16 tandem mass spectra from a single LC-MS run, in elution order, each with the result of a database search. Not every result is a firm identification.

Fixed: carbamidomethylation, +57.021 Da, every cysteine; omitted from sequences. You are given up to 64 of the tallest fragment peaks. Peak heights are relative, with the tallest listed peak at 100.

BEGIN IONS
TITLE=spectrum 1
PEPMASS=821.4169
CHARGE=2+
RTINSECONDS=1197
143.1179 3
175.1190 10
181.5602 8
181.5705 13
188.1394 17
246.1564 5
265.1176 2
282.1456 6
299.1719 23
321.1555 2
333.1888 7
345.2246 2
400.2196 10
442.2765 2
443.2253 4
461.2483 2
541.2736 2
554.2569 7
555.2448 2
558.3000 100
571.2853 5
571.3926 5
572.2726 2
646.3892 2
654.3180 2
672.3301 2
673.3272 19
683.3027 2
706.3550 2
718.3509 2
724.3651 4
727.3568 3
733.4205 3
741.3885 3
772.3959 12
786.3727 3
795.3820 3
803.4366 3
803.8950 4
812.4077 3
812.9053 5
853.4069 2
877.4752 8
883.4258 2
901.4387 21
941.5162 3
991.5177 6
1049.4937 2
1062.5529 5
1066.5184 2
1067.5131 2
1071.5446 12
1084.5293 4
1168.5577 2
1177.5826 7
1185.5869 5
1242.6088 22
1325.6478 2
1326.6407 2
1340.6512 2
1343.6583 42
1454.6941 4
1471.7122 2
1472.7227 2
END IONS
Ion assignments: 175.12 y1; 246.16 y2; 333.19 y3; 461.25 y4; 558.30 y5; 673.33 y6; 772.40 y7; 901.44 y8; 1071.54 y9; 1185.59 y10; 1242.61 y11; 1343.66 y12; 672.33 y12 2+; 1471.71 y13; 299.17 b2; 400.22 b3; 571.29 b5; 741.39 b6; 1084.53 b9; 541.27 y5-NH3; 883.43 y8-H2O; 1168.56 y10-NH3; 1325.65 y12-H2O; 1326.64 y12-NH3; 1454.69 y13-NH3; 727.36 y13-H2O 2+; 282.15 b2-NH3; 554.26 b5-NH3; 724.37 b6-NH3; 853.41 b7-NH3; 1066.52 b9-H2O; 143.12 a1; 812.41 precursor-H2O 2+; 812.91 precursor-NH3 2+; 443.23 int(TGNK[Acetyl]); 1067.51 b9-H2O M+1; 1472.72 y13 M+1
Assignment: K[Acetyl]QTGNK[Acetyl]EVDPQSAR
Certainty: strong, 90%
Chemical formula: C67H112N22O26; Explained intensity: 76%; Protein match: Protein SDS24 (SDS24, P38314)

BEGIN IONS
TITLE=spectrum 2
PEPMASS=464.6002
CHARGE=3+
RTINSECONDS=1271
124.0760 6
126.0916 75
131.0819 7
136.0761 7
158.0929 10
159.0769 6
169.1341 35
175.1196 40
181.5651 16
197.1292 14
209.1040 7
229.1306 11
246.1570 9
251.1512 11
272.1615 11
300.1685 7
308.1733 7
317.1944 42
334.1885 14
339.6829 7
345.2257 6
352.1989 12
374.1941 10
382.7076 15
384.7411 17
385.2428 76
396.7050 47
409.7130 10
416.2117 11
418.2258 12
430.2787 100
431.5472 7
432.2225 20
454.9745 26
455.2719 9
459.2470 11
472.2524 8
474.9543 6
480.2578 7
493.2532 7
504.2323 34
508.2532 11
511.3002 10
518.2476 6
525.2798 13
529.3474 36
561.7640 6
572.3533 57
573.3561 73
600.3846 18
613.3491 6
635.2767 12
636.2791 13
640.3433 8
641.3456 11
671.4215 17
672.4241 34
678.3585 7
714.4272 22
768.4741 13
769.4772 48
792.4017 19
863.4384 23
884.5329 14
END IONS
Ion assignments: 175.12 y1; 246.16 y2; 317.19 y3; 430.28 y4; 529.35 y5; 600.38 y6; 714.43 y7; 884.53 y8; 511.30 y9 2+; 508.25 b4; 678.36 b5; 339.68 b5 2+; 792.40 b6; 396.71 b6 2+; 863.44 b7; 432.22 b7 2+; 158.09 y1-NH3; 229.13 y2-NH3; 300.17 y3-NH3; 272.16 a2; 480.26 a4; 493.25 int(AHK[Acetyl]N); 126.09 immonium K(ac)-NH3
Assignment: K[Acetyl]EAHK[Acetyl]NAVIAAR
Certainty: strong, 90%
Chemical formula: C60H102N20O18; Explained intensity: 44%; Protein match: Something about silencing protein 10 (SAS10, Q12136)

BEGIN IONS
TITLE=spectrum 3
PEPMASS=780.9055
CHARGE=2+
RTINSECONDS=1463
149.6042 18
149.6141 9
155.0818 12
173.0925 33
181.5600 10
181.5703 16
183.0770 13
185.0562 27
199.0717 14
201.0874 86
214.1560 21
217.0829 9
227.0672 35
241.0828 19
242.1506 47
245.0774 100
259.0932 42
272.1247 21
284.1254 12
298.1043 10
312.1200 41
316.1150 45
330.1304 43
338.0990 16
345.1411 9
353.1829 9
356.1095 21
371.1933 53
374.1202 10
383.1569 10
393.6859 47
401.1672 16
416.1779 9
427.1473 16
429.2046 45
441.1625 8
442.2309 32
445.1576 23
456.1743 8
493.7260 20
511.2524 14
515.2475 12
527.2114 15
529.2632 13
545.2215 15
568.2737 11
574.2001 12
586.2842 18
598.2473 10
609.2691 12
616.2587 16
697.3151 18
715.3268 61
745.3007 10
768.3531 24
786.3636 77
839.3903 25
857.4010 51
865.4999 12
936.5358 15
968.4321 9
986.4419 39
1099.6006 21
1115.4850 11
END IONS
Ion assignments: none made
Assignment: unassigned

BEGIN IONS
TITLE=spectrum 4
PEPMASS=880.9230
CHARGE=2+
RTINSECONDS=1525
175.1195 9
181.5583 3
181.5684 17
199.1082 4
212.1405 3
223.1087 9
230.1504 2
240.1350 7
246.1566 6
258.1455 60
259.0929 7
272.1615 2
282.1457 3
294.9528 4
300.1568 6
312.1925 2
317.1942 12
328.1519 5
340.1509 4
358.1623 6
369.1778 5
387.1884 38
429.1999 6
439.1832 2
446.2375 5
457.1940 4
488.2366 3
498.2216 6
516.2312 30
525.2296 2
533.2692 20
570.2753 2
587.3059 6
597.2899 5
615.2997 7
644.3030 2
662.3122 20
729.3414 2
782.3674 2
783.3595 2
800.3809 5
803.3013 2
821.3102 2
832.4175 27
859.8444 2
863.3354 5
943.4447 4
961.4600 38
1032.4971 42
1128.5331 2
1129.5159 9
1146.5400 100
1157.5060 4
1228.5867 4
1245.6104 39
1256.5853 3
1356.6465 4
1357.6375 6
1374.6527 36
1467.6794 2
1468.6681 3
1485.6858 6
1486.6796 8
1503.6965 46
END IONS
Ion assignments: 175.12 y1; 246.16 y2; 317.19 y3; 446.24 y4; 533.27 y5; 662.31 y6; 832.42 y7; 961.46 y8; 1032.50 y9; 1146.54 y10; 1245.61 y11; 1374.65 y12; 1503.70 y13; 258.15 b2; 387.19 b3; 516.23 b4; 615.30 b5; 729.34 b6; 800.38 b7; 644.30 y6-H2O; 943.44 y8-H2O; 1128.53 y10-H2O; 1129.52 y10-NH3; 1356.65 y12-H2O; 1357.64 y12-NH3; 1485.69 y13-H2O; 1486.68 y13-NH3; 240.14 b2-H2O; 369.18 b3-H2O; 498.22 b4-H2O; 597.29 b5-H2O; 782.37 b7-H2O; 783.36 b7-NH3; 230.15 a2; 488.24 a4; 587.31 a5; 259.09 int(EE); 272.16 int(K[Acetyl]E-CO); 282.15 int(K[Acetyl]E-H2O); 300.16 int(K[Acetyl]E); 340.15 int(EEV-H2O); 358.16 int(EEV); 429.20 int(K[Acetyl]EE)
Assignment: SK[Acetyl]EEVNAEK[Acetyl]ESEAAR
Certainty: strong, 90%
Chemical formula: C71H117N21O31; Explained intensity: 89%; Protein match: Multisubstrate pseudouridine synthase 7 (PUS7, Q08647)

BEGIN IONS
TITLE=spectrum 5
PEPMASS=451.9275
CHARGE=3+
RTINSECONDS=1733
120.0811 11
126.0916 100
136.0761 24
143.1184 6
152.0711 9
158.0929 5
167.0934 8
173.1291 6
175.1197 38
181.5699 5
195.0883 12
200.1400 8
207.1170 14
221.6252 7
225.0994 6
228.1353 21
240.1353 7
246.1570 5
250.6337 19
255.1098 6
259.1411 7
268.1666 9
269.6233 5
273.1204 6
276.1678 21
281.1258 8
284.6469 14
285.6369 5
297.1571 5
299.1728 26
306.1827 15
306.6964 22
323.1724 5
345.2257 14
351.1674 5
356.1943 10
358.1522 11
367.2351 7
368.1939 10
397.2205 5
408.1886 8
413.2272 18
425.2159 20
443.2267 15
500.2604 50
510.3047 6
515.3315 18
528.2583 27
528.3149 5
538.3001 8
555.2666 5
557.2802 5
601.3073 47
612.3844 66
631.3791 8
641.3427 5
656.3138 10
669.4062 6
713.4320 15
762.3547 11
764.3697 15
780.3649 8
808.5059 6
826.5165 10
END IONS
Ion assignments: 175.12 y1; 246.16 y2; 345.23 y3; 515.33 y4; 612.38 y5; 306.70 y5 2+; 713.43 y6; 826.52 y7; 528.26 b4; 641.34 b5; 158.09 y1-NH3; 808.51 y7-H2O; 143.12 a1; 306.18 a2; 500.26 a4; 358.15 int(YGH); 367.24 int(PK[Acetyl]V); 126.09 immonium K(ac)-NH3; 136.08 immonium Y
Assignment: K[Acetyl]YGHLTPK[Acetyl]VAR
Certainty: strong, 90%
Chemical formula: C62H100N18O16; Explained intensity: 48%; Protein match: CTP-dependent diacylglycerol kinase 1 (DGK1, Q12382)

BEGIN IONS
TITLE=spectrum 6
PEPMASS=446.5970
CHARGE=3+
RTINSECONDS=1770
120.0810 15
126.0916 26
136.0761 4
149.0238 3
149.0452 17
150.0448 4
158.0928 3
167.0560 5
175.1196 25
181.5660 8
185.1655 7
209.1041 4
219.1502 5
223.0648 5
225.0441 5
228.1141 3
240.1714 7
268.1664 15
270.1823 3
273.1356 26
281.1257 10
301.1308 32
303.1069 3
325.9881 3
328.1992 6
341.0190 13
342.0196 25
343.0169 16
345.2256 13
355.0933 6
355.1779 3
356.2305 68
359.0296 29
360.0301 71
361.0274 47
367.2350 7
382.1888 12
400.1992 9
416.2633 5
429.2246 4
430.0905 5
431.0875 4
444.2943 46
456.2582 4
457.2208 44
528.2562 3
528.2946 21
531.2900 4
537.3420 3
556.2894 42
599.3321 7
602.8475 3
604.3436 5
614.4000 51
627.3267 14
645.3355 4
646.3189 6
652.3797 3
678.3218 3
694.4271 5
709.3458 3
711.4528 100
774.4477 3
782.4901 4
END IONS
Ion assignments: 175.12 y1; 345.23 y2; 444.29 y3; 614.40 y4; 711.45 y5; 356.23 y5 2+; 782.49 y6; 301.13 b2; 400.20 b3; 457.22 b4; 556.29 b5; 627.33 b6; 158.09 y1-NH3; 328.20 y2-NH3; 694.43 y5-NH3; 382.19 b3-H2O; 273.14 a2; 429.22 a4; 528.29 a5; 599.33 a6; 240.17 int(PK[Acetyl]-CO); 268.17 int(PK[Acetyl]); 270.18 int(K[Acetyl]V); 367.24 int(PK[Acetyl]V); 537.34 int(PK[Acetyl]VK[Acetyl]); 126.09 immonium K(ac)-NH3; 136.08 immonium Y
Assignment: HYVGVAPK[Acetyl]VK[Acetyl]R
Certainty: strong, 90%
Chemical formula: C62H100N18O15; Explained intensity: 62%; Protein match: Protein MAK16 (MAK16, P10962)

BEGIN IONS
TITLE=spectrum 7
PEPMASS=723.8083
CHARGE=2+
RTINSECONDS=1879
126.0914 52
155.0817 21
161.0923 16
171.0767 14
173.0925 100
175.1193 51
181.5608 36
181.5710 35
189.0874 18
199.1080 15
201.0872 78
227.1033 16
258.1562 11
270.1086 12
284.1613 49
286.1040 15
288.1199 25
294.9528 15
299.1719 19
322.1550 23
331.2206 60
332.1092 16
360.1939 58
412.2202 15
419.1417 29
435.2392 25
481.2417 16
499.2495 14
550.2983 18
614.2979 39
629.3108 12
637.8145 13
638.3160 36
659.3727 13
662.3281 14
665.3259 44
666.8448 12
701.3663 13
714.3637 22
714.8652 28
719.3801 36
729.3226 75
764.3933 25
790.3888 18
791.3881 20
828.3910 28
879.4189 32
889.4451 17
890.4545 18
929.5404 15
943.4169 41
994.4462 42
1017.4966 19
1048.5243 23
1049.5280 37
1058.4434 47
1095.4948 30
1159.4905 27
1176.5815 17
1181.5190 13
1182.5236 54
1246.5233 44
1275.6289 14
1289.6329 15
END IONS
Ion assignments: 175.12 y1; 614.30 y4; 729.32 y5; 828.39 y6; 943.42 y7; 1058.44 y8; 1159.49 y9; 1246.52 y10; 201.09 b2; 288.12 b3; 270.11 b3-H2O; 173.09 a2; 332.11 int(TDD); 419.14 int(STDD)
Assignment: AESTDDVDYIM[Dioxidation]R
Certainty: strong, 85%
Chemical formula: C58H91N15O26S; Explained intensity: 34%; Protein match: Carbamoyl phosphate synthase arginine-specific large chain (CPA2, P03965)

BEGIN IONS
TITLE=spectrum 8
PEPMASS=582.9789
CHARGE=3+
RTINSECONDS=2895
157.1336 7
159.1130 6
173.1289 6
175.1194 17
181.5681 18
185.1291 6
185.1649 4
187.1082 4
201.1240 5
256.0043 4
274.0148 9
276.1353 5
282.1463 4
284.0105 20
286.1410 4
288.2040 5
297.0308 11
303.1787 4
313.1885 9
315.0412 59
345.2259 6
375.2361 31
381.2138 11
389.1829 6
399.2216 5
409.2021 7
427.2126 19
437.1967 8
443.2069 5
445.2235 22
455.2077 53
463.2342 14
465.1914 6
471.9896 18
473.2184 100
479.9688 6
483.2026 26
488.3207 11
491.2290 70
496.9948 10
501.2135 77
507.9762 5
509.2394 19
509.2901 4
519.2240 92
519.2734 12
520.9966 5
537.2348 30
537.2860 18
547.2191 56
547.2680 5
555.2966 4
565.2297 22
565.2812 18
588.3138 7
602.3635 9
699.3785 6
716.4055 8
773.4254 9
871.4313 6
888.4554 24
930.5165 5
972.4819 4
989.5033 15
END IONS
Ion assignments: 175.12 y1; 288.20 y2; 375.24 y3; 488.32 y4; 602.36 y5; 716.41 y6; 773.43 y7; 888.46 y8; 989.50 y9; 185.13 b2; 313.19 b3; 588.31 b5; 699.38 y6-NH3; 871.43 y8-NH3; 972.48 y9-NH3; 157.13 a2
Assignment: LAQFQK[Acetyl]TN[Deamidated]GNNISIR
Certainty: strong, 90%
Chemical formula: C75H123N23O25; Explained intensity: 16%; Protein match: 2-dehydropantoate 2-reductase (PAN5, P38787)

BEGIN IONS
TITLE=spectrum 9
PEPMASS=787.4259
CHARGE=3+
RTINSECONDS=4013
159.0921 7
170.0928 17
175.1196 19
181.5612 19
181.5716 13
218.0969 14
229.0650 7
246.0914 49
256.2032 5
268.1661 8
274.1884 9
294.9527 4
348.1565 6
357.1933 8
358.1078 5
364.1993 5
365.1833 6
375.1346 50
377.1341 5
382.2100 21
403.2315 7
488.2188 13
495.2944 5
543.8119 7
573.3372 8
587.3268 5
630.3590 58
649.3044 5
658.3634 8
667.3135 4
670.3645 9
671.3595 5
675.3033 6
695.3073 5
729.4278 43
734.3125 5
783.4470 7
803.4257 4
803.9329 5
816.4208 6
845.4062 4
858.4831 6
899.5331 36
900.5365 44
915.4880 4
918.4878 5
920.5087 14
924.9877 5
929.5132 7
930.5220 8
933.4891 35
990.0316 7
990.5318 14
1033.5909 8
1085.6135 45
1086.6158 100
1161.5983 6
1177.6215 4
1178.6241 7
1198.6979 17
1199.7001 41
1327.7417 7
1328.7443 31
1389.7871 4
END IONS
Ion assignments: 175.12 y1; 670.36 y6; 783.45 y7; 920.51 y8; 1033.59 y9; 1389.79 y11; 803.43 y13 2+; 933.49 y15 2+; 990.03 y16 2+; 382.21 b3; 495.29 b4; 924.99 b15 2+; 364.20 b3-H2O; 365.18 b3-NH3; 159.09 immonium W; 803.93 y13 2+ M+1; 990.53 y16 2+ M+1
Assignment: NPK[Acetyl]LPYSEWK[Acetyl]LHISALHSR
Certainty: strong, 85%
Chemical formula: C109H166N30O29; Explained intensity: 18%; Protein match: Acetyl-CoA carboxylase (ACC1, Q00955)

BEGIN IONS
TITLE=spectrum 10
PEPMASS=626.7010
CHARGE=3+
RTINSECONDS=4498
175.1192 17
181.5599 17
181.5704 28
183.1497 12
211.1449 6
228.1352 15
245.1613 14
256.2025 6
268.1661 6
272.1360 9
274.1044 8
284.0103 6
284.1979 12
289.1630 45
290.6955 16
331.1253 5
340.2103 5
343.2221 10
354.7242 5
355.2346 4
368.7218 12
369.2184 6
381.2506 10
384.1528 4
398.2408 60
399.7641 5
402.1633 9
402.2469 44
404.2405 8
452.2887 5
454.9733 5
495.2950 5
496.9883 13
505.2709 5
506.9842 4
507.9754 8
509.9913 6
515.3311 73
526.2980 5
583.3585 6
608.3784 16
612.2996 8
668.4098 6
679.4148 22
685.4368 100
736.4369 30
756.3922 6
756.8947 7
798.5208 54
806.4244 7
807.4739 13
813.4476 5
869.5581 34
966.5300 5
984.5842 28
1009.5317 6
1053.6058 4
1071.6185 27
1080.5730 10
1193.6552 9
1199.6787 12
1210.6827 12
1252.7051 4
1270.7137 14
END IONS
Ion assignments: 175.12 y1; 289.16 y2; 402.25 y3; 515.33 y4; 685.44 y5; 343.22 y5 2+; 798.52 y6; 399.76 y6 2+; 869.56 y7; 984.58 y8; 1071.62 y9; 1199.68 y11; 1270.71 y12; 228.14 b2; 398.24 b3; 495.30 b4; 608.38 b5; 679.41 b6; 340.21 b6 2+; 736.44 b7; 368.72 b7 2+; 807.47 b8; 404.24 b8 2+; 1009.53 b10; 505.27 b10 2+; 1080.57 b11; 1193.66 b12; 272.14 y2-NH3; 668.41 y5-NH3; 1053.61 y9-H2O; 1252.71 y12-H2O; 183.15 int(PI-CO); 211.14 int(PI); 256.20 int(LK[Acetyl]-CO); 268.17 int(K[Acetyl]P); 274.10 int(ASD); 284.20 int(LK[Acetyl]); 331.13 int(GASD); 355.23 int(ALK[Acetyl]); 381.25 int(K[Acetyl]PI); 452.29 int(K[Acetyl]PIA)
Assignment: GK[Acetyl]K[Acetyl]PIAGASDALK[Acetyl]LLNR
Certainty: moderate, 65%
Alternative assignments: [Acetyl]-GKK[Acetyl]PIAGASDALK[Acetyl]LLNR (very weak, 15%)
The doubt is over which residue is modified.

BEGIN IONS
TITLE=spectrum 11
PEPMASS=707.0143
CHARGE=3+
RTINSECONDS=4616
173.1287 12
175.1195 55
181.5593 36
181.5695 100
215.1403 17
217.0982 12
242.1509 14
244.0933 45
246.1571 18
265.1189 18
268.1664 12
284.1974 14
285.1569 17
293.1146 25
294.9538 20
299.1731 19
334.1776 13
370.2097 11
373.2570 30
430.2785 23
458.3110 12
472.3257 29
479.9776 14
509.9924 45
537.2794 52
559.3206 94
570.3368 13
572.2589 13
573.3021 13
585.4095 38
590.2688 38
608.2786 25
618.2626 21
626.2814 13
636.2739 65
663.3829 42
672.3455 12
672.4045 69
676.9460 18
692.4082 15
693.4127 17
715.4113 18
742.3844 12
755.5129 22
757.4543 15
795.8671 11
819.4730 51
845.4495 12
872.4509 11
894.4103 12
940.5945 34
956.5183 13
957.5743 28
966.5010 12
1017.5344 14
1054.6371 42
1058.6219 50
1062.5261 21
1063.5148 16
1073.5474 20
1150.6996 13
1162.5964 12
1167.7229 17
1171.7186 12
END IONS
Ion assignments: 175.12 y1; 246.16 y2; 430.28 y4; 559.32 y5; 672.40 y6; 819.47 y7; 966.50 y8; 293.11 b2; 626.28 b4; 1017.53 y9-CH4SO; 1063.51 y9-H2O; 608.28 b4-H2O; 265.12 a2; 244.09 int(GAD); 299.17 int(K[Acetyl]GA)
Assignment: YEYK[Acetyl]NK[Acetyl]GADM[Oxidation]FIEALAR
Certainty: strong, 90%
Chemical formula: C95H143N23O30S; Explained intensity: 30%; Protein match: Glycogen [starch] synthase isoform 2 (GSY2, P27472)

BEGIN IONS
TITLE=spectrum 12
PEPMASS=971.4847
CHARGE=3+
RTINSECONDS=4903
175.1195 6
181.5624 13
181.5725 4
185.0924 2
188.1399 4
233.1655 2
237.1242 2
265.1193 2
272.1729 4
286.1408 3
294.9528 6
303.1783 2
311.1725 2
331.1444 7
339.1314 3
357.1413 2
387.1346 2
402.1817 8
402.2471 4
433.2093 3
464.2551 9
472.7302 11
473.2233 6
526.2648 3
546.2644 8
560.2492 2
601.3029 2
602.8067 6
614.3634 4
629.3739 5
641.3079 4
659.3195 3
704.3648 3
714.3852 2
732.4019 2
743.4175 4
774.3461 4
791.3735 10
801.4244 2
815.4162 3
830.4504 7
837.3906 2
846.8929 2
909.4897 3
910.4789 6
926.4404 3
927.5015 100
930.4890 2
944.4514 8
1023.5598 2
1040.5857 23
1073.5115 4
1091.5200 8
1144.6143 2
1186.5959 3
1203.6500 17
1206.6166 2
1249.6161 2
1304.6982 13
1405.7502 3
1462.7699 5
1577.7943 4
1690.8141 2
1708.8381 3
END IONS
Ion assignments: 175.12 y1; 303.18 y2; 402.25 y3; 629.37 y6; 743.42 y7; 830.45 y8; 927.50 y9; 464.26 y9 2+; 1040.59 y10; 1203.65 y11; 1304.70 y12; 1405.75 y13; 1462.77 y14; 1577.79 y15; 1708.84 y16; 331.14 b2; 402.18 b3; 473.22 b4; 560.25 b5; 659.32 b6; 774.35 b7; 944.45 b8; 472.73 b8 2+; 1091.52 b9; 546.26 b9 2+; 602.81 b10 2+; 909.49 y9-H2O; 910.48 y9-NH3; 1023.56 y10-NH3; 1690.81 y16-H2O; 641.31 b6-H2O; 926.44 b8-H2O; 1073.51 b9-H2O; 1186.60 b10-H2O; 846.89 b15-NH3 2+; 185.09 int(PS); 237.12 int(TY-CO); 265.12 int(TY); 286.14 int(DK[Acetyl]); 433.21 int(DK[Acetyl]F); 526.26 int(PSNGGI)
Assignment: K[Acetyl]CAASVDK[Acetyl]FLMDGTTYLPSNGGIVQR
Certainty: strong, 85%
Alternative assignments: [Acetyl]-KCAASVDK[Acetyl]FLMDGTTYLPSNGGIVQR (very weak, 5%)
The doubt is over which residue is modified.
Chemical formula: C126H202N34O41S2; Explained intensity: 80%; Protein match: Glutamate synthase [NADH] (GLT1, Q12680)

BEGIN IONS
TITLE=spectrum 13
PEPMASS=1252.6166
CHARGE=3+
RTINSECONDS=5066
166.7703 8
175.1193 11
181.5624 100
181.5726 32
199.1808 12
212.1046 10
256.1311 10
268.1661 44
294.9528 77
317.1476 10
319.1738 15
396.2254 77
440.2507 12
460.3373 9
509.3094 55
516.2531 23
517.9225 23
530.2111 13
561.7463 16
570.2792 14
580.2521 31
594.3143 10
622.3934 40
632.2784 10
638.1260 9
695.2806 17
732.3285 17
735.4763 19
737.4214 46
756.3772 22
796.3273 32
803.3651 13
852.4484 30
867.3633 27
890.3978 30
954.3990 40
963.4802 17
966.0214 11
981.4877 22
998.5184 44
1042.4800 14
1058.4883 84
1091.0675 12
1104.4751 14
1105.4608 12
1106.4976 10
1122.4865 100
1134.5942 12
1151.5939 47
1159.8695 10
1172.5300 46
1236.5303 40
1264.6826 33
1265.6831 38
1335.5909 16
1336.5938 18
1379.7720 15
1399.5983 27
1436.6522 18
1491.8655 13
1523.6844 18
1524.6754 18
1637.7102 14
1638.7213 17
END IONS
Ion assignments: 175.12 y1; 319.17 y3; 580.25 y5; 695.28 y6; 796.33 y7; 867.36 y8; 954.40 y9; 1122.49 y11; 561.75 y11 2+; 1236.53 y12; 1399.60 y13; 622.39 b5; 735.48 b6; 516.25 y5-CH4SO; 732.33 y7-CH4SO; 803.37 y8-CH4SO; 890.40 y9-CH4SO; 1058.49 y11-CH4SO; 1104.48 y11-H2O; 1105.46 y11-NH3; 1172.53 y12-CH4SO; 1335.59 y13-CH4SO; 1436.65 y14-CH4SO; 1523.68 y15-CH4SO; 1637.71 y16-CH4SO; 737.42 b12-NH3 2+; 199.18 a2; 256.13 int(PAS); 317.15 int(SQT); 396.23 int(PK[Acetyl]Q); 509.31 int(IPK[Acetyl]Q); 530.21 int(DDEK[Acetyl]); 1336.59 y13-CH4SO M+1; 1524.68 y15-CH4SO M+1; 1638.72 y16-CH4SO M+1
Assignment: LIPK[Acetyl]QLLDDEK[Acetyl]IFSQTTNSTYNPASATDNM[Oxidation]SGR
Certainty: weak, 40%

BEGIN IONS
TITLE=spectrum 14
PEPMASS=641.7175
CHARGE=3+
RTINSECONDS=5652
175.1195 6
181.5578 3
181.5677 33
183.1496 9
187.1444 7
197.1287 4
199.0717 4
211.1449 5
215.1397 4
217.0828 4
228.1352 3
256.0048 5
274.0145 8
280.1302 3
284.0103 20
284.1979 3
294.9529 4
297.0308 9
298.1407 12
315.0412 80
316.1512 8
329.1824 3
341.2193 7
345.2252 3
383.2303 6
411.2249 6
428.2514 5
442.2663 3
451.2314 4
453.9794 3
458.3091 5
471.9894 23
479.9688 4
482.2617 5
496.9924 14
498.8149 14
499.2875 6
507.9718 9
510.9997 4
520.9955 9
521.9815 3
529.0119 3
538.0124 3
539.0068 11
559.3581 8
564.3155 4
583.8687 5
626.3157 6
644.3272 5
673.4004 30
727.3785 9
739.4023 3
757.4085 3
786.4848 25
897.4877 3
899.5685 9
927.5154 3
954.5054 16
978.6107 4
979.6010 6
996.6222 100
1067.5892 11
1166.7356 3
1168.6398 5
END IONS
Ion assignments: 175.12 y1; 345.23 y2; 458.31 y3; 559.36 y4; 673.40 y5; 786.48 y6; 899.57 y7; 996.62 y8; 498.81 y8 2+; 1166.74 y9; 583.87 y9 2+; 217.08 b2; 316.15 b3; 644.33 b7; 757.41 b8; 927.52 b9; 978.61 y8-H2O; 979.60 y8-NH3; 199.07 b2-H2O; 298.14 b3-H2O; 411.22 b4-H2O; 482.26 b5-H2O; 626.32 b7-H2O; 739.40 b8-H2O; 183.15 int(PL-CO); 187.14 int(TL-CO); 197.13 int(TL-H2O); 211.14 int(PL); 215.14 int(TL); 228.14 int(LN); 284.20 int(LK[Acetyl]); 329.18 int(LNT); 341.22 int(GLK[Acetyl]); 428.25 int(SGLK[Acetyl]); 442.27 int(LLNT); 499.29 int(NTLK[Acetyl])
Assignment: ESVIASGLK[Acetyl]PLLNTLK[Acetyl]R
Certainty: strong, 90%
Chemical formula: C86H151N23O26; Explained intensity: 52%; Protein match: Intracellular protein transport protein USO1 (USO1, P25386)

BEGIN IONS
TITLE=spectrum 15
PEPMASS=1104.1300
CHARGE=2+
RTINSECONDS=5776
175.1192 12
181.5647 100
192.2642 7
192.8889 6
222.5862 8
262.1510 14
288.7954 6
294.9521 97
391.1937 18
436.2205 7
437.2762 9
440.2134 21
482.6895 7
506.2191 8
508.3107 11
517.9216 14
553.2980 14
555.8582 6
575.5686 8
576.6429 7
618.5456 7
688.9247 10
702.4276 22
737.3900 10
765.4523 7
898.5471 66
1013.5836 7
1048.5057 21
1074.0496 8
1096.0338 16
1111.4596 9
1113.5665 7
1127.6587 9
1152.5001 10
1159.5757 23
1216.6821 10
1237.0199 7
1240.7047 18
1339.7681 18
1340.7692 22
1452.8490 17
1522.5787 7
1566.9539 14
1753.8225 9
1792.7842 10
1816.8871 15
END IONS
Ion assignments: 175.12 y1; 702.43 y5; 898.55 y7; 1013.58 y8; 1240.70 y10; 1339.77 y11; 1452.85 y12; 737.39 b7-H2O; 440.21 int(PDGK[Acetyl]); 553.30 int(PDGK[Acetyl]L); 1340.77 y11 M+1
Assignment: TTPDGK[Acetyl]LIVNLDPVPK[Acetyl]FLR
Certainty: weak, 40%

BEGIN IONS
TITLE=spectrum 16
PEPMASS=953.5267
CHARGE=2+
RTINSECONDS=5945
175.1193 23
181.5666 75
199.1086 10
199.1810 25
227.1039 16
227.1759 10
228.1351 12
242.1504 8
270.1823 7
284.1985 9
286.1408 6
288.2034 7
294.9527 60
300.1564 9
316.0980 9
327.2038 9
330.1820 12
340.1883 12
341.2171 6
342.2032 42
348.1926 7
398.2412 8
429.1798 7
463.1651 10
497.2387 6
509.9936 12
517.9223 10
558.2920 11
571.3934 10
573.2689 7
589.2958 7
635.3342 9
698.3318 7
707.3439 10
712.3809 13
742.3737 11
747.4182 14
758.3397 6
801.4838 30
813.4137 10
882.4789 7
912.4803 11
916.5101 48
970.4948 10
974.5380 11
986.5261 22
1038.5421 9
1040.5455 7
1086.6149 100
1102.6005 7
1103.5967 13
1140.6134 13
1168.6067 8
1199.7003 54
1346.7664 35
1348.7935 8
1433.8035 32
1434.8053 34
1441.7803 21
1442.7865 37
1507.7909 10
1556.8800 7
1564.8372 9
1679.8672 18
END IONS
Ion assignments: 175.12 y1; 288.20 y2; 571.39 y4; 801.48 y6; 916.51 y7; 1086.61 y8; 1199.70 y9; 1346.77 y10; 1433.80 y11; 1564.84 y12; 1679.87 y13; 227.18 b2; 342.20 b3; 707.34 b6; 199.18 a2; 284.20 int(IK[Acetyl]); 286.14 int(K[Acetyl]D); 300.16 int(EK[Acetyl]); 330.18 int(SFI-H2O); 348.19 int(SFI); 1434.81 y11 M+1
Assignment: LLDMSFIK[Acetyl]DTEK[Acetyl]ILR
Certainty: strong, 90%
Chemical formula: C86H144N20O26S; Explained intensity: 48%; Protein match: ATP-dependent rRNA helicase SPB4 (SPB4, P25808)

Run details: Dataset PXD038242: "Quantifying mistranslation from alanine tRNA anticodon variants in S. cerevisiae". The sample is from Saccharomyces cerevisiae. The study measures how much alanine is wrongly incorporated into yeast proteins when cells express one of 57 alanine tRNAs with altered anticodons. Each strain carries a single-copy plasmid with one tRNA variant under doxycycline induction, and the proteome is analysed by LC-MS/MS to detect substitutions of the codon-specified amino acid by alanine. Sample conditions: material: cells; medium: medium lacking leucine and uracil. Digestion was done with trypsin. How were the spectra acquired? On Orbitrap Eclipse, using HCD.